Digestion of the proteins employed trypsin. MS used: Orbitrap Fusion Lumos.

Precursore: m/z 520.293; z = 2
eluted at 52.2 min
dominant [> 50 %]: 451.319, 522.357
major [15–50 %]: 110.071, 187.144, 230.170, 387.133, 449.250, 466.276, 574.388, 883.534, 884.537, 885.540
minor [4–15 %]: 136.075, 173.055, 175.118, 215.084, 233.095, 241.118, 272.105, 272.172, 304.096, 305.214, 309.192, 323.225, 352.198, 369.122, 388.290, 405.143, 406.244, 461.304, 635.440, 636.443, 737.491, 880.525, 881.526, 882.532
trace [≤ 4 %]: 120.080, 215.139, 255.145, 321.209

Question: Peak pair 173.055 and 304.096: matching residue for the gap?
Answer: gap=131.041; residue=methionine (M); residue mass=131.040

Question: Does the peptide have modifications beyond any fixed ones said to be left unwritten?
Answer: Yes, namely a TMTpro tag on K7.

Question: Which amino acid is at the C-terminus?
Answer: Lysine [K].

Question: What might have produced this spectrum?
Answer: DGMTIAK(+304.21) (confidence 98%)

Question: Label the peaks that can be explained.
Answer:
- 451.319: y1
- 522.357: y2
- 635.440: y3
- 173.055: b2
- 304.096: b3
- 405.143: b4
- 387.133: b4-H2O
- 305.214: intact tag

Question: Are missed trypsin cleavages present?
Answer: Zero.

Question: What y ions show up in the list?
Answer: y1, y2 and y3.

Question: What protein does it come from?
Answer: Aldehyde dehydrogenase, mitochondrial (Aldh2, P47738), residues 410 to 416.

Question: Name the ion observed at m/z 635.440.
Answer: The m/z 635.440 peak is y3, meaning the last 3 residues (IAK), charge 1+.